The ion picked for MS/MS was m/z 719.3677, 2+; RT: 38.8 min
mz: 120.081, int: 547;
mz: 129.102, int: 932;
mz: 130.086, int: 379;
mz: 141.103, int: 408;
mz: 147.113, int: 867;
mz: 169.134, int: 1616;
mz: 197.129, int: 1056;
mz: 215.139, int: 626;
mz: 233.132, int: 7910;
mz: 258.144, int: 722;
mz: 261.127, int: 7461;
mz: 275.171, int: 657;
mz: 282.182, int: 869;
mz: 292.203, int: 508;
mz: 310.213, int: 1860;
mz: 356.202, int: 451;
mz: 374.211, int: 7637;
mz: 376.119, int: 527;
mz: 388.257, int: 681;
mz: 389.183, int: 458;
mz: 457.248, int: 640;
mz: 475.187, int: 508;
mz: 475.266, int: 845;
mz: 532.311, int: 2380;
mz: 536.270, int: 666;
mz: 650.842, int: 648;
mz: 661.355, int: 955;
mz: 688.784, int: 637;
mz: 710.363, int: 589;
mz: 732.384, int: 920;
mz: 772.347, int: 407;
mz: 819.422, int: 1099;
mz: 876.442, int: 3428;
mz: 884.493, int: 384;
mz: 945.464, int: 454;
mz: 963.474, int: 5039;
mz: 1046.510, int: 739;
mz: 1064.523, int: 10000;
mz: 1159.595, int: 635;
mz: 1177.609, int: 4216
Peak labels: 1064.523 (y11); 233.132 (a2); 374.211 (b3); 261.127 (b2); 963.474 (y10); 1177.609 (y12); 876.442 (y9); 532.311 (y5); 310.213 (b3-CH4SO); 819.422 (y8); 197.129 (b2-CH4SO); 661.355 (y6); 129.102 (y1-H2O); 732.384 (y7); 147.113 (y1); 1046.510 (y11-H2O); 258.144 (y2-NH3); 388.257 (y3); 275.171 (y2); 457.248 (b4-H2O); 1159.595 (y12-H2O); 215.139 (internal LT); 710.363 (precursor-H2O²⁺); 945.464 (y10-H2O); 356.202 (b3-H2O); 130.086 (y1-NH3)
First choice: M(+15.99)LLTSGSAEGSLQK
Estimated confidence: near certain, 99%
Monoisotopic mass: 1436.7181 Da | Mass error: +1.9 ppm | Share of listed intensity explained: 87% | Backbone bonds with an ion: 11 of 13 | Protein match: Outer dynein arm-docking complex subunit 4 (ODAD4, Q96NG3) | Organism: Homo sapiens | Residues whose order the peaks leave open: M1-L2, G10-S11

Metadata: Species sampled: Homo sapiens. Fragmented by HCD.